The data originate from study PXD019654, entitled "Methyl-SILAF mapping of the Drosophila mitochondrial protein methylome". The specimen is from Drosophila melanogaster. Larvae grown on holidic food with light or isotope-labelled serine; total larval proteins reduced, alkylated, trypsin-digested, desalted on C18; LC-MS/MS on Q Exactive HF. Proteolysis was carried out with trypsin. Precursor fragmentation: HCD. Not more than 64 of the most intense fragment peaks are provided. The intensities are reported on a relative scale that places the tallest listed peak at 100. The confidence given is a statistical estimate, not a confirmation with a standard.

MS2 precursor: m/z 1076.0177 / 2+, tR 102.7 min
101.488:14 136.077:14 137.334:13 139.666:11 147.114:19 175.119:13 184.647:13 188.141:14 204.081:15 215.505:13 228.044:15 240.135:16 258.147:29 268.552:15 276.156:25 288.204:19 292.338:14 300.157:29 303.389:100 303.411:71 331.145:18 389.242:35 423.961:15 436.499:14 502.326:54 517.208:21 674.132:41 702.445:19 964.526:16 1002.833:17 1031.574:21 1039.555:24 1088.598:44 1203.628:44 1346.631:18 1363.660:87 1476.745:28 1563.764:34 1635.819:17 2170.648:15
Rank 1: GELGC(cam)ASIC(cam)N(deam)GGGGASSILIEK (confidence 99%)
Calculated monoisotopic mass: 2149.9984 Da
Share of listed intensity explained: 50%
Bond coverage: 13 of 21
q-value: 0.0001
Protein match: Acetyl-CoA acetyltransferase 1, isoform A (Acat1, Q9W3N9)
Measured neutral mass: 2150.021 Da
Stretches of unproven order: G1-L3, G4-C5, G12-S16, S17-I18
Assigned peaks: 147.114 = y(1) | 258.147 = y(2)-H2O | 276.156 = y(2) | 300.157 = b(3) | 331.145 = internal-LGC(cam) | 389.242 = y(3) | 502.326 = y(4) | 517.208 = b(5) | 702.445 = y(6) | 1031.574 = y(11) | 1088.598 = y(12) | 1203.628 = y(13) | 1346.631 = y(14)-NH3 | 1363.660 = y(14) | 1476.745 = y(15) | 1563.764 = y(16)